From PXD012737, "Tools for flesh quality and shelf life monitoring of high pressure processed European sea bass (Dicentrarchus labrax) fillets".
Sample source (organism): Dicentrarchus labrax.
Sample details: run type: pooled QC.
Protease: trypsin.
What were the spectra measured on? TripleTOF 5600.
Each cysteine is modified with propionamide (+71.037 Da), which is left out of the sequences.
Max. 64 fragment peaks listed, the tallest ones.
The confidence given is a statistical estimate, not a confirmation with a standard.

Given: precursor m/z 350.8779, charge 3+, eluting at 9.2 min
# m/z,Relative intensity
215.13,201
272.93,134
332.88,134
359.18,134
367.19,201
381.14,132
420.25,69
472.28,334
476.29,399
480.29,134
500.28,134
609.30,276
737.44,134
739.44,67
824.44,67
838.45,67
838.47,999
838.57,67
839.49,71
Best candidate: VLTKEIYGK
Posterior probability: 0.95
Bonds covered: 4 of 8
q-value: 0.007
Protein match: creatine kinase (ckma, A0A8C4GJ74)
Residues: 33-41
Neutral mass: 1049.612 Da
Order not shown by the fragments: T3-E5, Y7-K9
Labelled peaks: 367.19 = y3; 472.28 = int LTKE; 476.29 = y8^2+; 480.29 = y4; 838.47 = y7